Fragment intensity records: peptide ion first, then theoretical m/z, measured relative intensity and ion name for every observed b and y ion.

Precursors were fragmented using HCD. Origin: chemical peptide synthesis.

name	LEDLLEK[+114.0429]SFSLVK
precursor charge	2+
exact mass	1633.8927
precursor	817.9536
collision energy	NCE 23
147.113; 4499 y1
243.134; 1400 b2
246.181; 2600 y2
358.161; 5400 b3
359.265; 1999 y3
446.297; 2700 y4
471.245; 5097 b4
584.329; 3601 b5
593.366; 2400 y5
639.377; 1899 y10(2+)
680.398; 5698 y6
696.890; 7499 y11(2+)
713.372; 3701 b6
744.901; 800 b12(2+)
922.536; 5000 y7
955.509; 3701 b7
1042.542; 1300 b8
1051.578; 9999 y8
1164.662; 5497 y9
1189.610; 1700 b9
1276.642; 1700 b10
1277.746; 1100 y10
1389.726; 1700 b11
1392.773; 1800 y11
1488.794; 3999 b12
//

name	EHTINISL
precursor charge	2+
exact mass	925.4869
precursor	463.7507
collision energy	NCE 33
110.071; 1600 imm. H
132.102; 9999 y1
219.134; 7402 y2
267.109; 4799 b2
298.145; 700 b5(2+)
368.156; 3100 b3
481.241; 2099 b4
595.283; 9501 b5
708.367; 3601 b6
795.400; 500 b7
//

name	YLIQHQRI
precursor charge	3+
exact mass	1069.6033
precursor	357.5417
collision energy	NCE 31
132.102; 500 y1
277.164; 2500 y4(2+)
288.203; 1400 y2
341.193; 1200 y5(2+)
397.735; 1700 y6(2+)
416.262; 4599 y3
454.277; 600 y7(2+)
553.320; 9999 y4
681.379; 8798 y5
794.463; 1400 y6
//

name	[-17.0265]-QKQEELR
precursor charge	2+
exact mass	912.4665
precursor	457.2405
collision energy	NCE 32
175.119; 6899 y1
240.134; 9999 b2
288.203; 6498 y2
368.193; 2300 b3
401.725; 700 y6(2+)
417.246; 4899 y3
497.235; 800 b4
546.288; 8900 y4
626.278; 600 b5
674.347; 8300 y5
739.362; 500 b6
//

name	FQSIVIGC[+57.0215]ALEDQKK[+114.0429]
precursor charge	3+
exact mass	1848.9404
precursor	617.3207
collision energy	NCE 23
261.156; 400 y1
276.134; 3899 b2
363.166; 700 b3
389.251; 300 y2
437.735; 600 y6(2+)
476.250; 300 b4
517.309; 300 y3
553.269; 300 y8(2+)
575.319; 600 b5
581.780; 1000 y9(2+)
632.336; 1300 y4
638.322; 1300 y10(2+)
687.856; 2300 y11(2+)
744.398; 1700 y12(2+)
761.379; 2300 y5
787.914; 9999 y13(2+)
851.943; 800 y14(2+)
874.463; 900 y6
945.500; 600 y7
976.492; 500 b9
1105.531; 400 y8
1162.552; 700 y9
1275.636; 200 y10
//

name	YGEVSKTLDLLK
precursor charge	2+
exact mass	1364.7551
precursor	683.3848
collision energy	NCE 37
147.113; 6899 y1
221.092; 9701 b2
260.197; 3701 y2
350.135; 9999 b3
373.281; 2500 y3
415.771; 300 y7(2+)
449.203; 800 b4
459.287; 600 y8(2+)
488.308; 1700 y4
497.248; 300 b9(2+)
508.821; 600 y9(2+)
536.235; 400 b5
573.342; 300 y10(2+)
601.392; 1400 y5
601.853; 1300 y11(2+)
664.330; 600 b6
702.440; 3401 y6
765.378; 700 b7
878.462; 400 b8
917.567; 4699 y8
993.489; 1899 b9
1016.635; 1400 y9
1106.573; 700 b10
1145.678; 300 y10
1202.699; 700 y11
//

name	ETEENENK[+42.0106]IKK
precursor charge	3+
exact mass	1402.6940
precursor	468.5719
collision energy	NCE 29
147.113; 4699 y1
231.098; 1999 b2
275.208; 3401 y2
279.702; 600 y4(2+)
336.724; 1999 y5(2+)
388.292; 1899 y3
401.245; 2900 y6(2+)
458.267; 9999 y7(2+)
522.788; 9398 y8(2+)
558.397; 1800 y4
587.309; 9501 y9(2+)
637.833; 8900 y10(2+)
672.440; 3000 y5
801.483; 1800 y6
915.526; 1400 y7
1044.568; 500 y8
//

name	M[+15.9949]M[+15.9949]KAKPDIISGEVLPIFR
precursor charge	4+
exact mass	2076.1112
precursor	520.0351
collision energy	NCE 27
175.119; 200 y1
266.666; 3300 y4(2+)
295.078; 100 b2
322.187; 400 y2
323.208; 500 y5(2+)
435.271; 500 y3
494.210; 200 b4
509.290; 100 y9(2+)
530.780; 300 b9(2+)
532.324; 9999 y4
574.296; 200 b10(2+)
602.807; 400 b11(2+)
645.408; 600 y5
667.328; 5297 b12(2+)
716.862; 6098 b13(2+)
744.477; 100 y6
773.404; 400 b14(2+)
1060.553; 100 b9
//

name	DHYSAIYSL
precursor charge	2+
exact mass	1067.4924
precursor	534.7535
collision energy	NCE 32
110.071; 900 imm. H
132.102; 6401 y1
219.134; 9101 y2
253.093; 4899 b2
382.197; 400 y3
416.156; 4399 b3
503.188; 2199 b4
574.226; 8197 b5
687.310; 9999 b6
850.373; 1999 b7
937.405; 700 b8
//